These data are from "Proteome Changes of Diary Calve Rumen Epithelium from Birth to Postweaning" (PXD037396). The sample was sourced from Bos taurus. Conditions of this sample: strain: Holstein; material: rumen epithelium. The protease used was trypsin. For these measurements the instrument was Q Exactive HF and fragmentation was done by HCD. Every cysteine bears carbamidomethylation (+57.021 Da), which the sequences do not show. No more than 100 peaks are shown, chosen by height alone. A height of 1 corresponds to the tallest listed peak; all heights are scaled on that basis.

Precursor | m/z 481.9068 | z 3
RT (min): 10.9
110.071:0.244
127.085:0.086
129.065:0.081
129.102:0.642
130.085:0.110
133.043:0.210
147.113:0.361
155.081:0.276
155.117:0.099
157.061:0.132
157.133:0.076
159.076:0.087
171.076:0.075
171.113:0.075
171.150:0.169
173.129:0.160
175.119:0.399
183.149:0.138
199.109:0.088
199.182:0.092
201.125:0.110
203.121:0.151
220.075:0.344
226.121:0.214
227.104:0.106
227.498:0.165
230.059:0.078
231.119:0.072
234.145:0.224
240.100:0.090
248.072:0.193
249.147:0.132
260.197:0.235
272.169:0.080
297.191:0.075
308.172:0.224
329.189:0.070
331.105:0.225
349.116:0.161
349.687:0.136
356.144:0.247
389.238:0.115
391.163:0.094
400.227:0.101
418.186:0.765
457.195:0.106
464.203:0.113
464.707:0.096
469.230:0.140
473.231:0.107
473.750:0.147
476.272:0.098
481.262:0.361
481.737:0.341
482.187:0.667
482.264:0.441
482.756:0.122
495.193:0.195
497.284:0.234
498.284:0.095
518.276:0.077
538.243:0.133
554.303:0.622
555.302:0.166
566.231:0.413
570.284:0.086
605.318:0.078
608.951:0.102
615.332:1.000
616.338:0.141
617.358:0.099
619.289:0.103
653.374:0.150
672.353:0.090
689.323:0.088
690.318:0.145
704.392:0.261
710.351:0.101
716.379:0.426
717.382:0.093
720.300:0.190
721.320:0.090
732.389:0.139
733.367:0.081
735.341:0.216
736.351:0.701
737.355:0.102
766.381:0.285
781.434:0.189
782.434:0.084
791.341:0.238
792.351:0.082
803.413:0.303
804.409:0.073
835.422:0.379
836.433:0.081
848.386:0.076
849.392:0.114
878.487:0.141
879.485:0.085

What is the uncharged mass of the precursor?
First m/z − 1.00728, then × 3: 1442.699 Da.

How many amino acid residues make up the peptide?
Peptide length = 16 residues.

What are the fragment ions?
175.119 is y1 +R, 272.169 is y2 +P, 329.189 is y3 +G, 400.227 is y4 +A, 497.284 is y5 +P, 249.147 is y5^2+, 554.303 is y6 +G, 653.374 is y7 +V, 781.434 is y9 +GA, 878.487 is y10 +P, 495.193 is b5, 566.231 is b6 +A, 720.300 is b8 +PG, 791.341 is b9 +A, 110.071 is imm H, 498.284 is y5 13C, 555.302 is y6 13C, 782.434 is y9 13C, 792.351 is b9 13C, 879.485 is y10 13C

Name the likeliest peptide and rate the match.
HGDQGAPGAVGPAGPR (99%)

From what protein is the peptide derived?
Collagen alpha-2(I) chain (COL1A2, P02465), residues 1036 to 1051.